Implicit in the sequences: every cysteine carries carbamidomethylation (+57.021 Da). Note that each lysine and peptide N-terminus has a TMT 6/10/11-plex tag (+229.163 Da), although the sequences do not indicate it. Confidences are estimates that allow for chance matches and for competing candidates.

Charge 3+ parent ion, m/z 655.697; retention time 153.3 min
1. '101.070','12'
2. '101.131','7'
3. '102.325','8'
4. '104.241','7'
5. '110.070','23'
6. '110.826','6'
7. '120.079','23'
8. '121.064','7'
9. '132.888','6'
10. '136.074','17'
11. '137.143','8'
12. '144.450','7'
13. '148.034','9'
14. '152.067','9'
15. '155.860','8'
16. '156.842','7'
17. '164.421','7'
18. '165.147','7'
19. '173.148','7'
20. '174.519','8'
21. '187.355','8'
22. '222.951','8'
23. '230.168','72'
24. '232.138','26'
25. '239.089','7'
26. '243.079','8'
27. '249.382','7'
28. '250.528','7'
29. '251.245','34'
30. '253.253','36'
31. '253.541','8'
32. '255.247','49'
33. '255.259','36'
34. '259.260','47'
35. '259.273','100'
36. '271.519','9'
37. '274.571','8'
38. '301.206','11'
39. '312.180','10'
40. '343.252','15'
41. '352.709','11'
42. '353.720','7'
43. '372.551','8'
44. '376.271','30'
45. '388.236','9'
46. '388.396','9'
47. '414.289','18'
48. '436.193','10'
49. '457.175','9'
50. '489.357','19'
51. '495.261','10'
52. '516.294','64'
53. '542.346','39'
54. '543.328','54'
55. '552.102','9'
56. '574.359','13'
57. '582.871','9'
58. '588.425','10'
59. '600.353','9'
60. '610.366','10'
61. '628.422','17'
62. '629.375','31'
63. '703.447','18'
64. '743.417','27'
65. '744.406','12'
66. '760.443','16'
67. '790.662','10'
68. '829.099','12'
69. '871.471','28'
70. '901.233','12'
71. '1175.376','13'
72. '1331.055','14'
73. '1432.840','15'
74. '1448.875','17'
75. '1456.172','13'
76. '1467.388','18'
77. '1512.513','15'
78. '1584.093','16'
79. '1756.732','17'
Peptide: GTQLNQM[+15.9949]MIDVLK
Posterior probability: 0.50
Competing matches: GTQLNQMM[+15.9949]IDVLK, 0.45
Protein: Uncharacterized protein (MGAL_10B055462, A0A8B6GZE3); Organism: Mytilus galloprovincialis
Labelled peaks for the leading candidate: imm(Q) (101.070), cleaved tag (230.168), y(1) (376.271), b(2) (388.236), y(2) (489.357), b(3) (516.294), y(3) (588.425), b(4) (629.375), y(4) (703.447), b(5) (743.417), b(6) (871.471)

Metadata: Sample organism: Mytilus galloprovincialis. Sample details: material: oocytes; multiplexed conditions: seawater control, DMSO 1.5 M, ethylene glycol 1.5 M, each cryoprotectant with flash freezing or monitored slow freezing; fraction: 7. Proteolysis was carried out with trypsin. Acquisition was done on LTQ Orbitrap Elite.